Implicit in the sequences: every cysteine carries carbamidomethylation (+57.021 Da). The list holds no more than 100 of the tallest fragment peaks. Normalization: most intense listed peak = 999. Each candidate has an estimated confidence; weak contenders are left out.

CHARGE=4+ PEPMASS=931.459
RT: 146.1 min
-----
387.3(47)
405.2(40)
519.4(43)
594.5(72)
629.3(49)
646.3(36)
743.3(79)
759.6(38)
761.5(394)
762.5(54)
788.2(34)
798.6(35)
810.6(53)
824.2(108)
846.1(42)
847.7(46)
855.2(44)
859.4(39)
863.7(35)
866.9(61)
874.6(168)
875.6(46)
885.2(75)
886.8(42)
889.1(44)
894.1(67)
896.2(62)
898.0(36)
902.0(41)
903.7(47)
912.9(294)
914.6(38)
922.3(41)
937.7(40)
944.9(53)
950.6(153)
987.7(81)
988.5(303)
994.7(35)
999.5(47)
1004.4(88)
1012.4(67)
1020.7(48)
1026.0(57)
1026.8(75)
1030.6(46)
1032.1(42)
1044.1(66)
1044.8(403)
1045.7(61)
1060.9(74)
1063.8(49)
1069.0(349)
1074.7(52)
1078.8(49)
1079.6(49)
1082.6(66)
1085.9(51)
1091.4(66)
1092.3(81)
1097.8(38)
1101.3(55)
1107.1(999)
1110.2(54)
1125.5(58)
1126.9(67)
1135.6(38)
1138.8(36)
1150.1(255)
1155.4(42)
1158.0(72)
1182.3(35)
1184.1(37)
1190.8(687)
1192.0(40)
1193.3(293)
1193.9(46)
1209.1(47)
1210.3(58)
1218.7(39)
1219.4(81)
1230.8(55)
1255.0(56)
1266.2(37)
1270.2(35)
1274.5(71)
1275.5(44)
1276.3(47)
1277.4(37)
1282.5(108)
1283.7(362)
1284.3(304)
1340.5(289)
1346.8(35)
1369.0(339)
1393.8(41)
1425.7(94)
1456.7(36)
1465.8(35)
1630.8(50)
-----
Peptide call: FIEDIDHVNPDEVRVEDIDEWIGLLDQLEEK
Confidence: 90%
Modified residues: none
Matched intensity: 57%
Backbone bonds with an ion: 10 of 30
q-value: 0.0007
Protein's organism: Staphylococcus aureus
Precursor neutral mass: 3721.807 Da
Order taken from the database: F1-I18, D19-E20, Q27-L28
Marked peaks: 405.2 [y3], 646.3 [y5], 761.5 [y6], 874.6 [y7], 987.7 [y8], 1044.8 [y9], 1069.0 [b18 2+], 1190.8 [b20 2+], 1283.7 [b21 2+], 1340.5 [b22 2+], 1369.0 [b23 2+], 1425.7 [b24 2+], 950.6 [b24 3+], 988.5 [b25 3+], 1107.1 [b28 3+], 1193.3 [b30 3+], 387.3 [y3-H2O], 912.9 [b23 3+ or y23-H2O 3+], 1150.1 [y19 2+ or b29 3+], 875.6 [y7 M+1], 1045.7 [y9 M+1]

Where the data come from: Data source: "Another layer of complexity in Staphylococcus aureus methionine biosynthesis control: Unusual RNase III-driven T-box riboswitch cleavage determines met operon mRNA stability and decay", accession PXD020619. The sample material stems from Staphylococcus aureus subsp. aureus str. Newman. Proteolytic enzyme: trypsin. Ion dissociation was performed by CID. Fragments were measured at unit resolution, so match them within 0.5 m/z.